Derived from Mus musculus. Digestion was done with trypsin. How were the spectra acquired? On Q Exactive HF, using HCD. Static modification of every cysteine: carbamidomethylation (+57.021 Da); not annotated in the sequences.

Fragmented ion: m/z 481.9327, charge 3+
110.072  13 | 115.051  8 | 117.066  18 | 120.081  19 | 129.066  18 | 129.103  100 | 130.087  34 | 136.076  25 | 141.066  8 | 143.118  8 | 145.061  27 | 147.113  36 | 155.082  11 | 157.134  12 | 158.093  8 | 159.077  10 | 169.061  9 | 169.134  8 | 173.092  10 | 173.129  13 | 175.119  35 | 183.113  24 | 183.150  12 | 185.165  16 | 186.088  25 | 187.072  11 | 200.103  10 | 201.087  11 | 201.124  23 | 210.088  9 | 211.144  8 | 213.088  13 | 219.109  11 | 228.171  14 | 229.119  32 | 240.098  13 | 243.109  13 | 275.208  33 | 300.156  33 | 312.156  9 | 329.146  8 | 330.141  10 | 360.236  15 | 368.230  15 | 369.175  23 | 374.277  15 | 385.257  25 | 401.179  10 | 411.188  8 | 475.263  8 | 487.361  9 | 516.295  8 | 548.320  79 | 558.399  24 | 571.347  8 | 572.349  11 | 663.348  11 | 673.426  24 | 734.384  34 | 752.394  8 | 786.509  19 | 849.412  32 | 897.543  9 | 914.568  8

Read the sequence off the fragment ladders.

The neutral mass is 1442.776 Da for the 3+ precursor at m/z 481.9327.

y ladder as read from the C-terminus, with water plus a proton (19.018) as the base:
y1 147.113: +128.095 = K
y2 275.208: +128.095 = K
y3 374.277: +99.069 = V
y4 487.361: +113.084 = L/I
y5 558.399: +71.038 = A
y6 673.426: +115.027 = D
y7 786.509: +113.083 = L/I
y8 914.568: +128.059 = Q
How far from the last y ion to MH+? 529.22 = residues not identified by this step

The b ladder begins at 1.007 (a proton) and is read from the N-terminus:
b2 145.061: +144.054 = a gap that could be G + S
b4 330.141: +185.080 = a gap that could be A + N, or G + Q
b5 401.179: +71.038 = A

Across the two ladders, b 401.179 to the complement of y 914.568: 129.04 = E

These singly charged ions give only part of the sequence: (144.054 Da)(185.080 Da)AEQLDALVKK. L stands for leucine or isoleucine, which have the same mass.

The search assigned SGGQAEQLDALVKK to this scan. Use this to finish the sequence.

The gap of 144.054 is SG, calculated 144.053.
The gap of 185.080 is GQ, calculated 185.080.
Whole peptide: calculated 1442.773 Da, measured 1442.776.

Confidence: very high, 99%
Identified fragments:
117.066 → a2
129.103 → y1-H2O
130.087 → y1-NH3
145.061 → b2
147.113 → y1
243.109 → internal-GGQ
275.208 → y2
300.156 → internal-LDA
329.146 → internal-QAE
330.141 → b4
374.277 → y3
401.179 → b5
487.361 → y4
558.399 → y5
673.426 → y6
786.509 → y7
897.543 → y8-NH3
914.568 → y8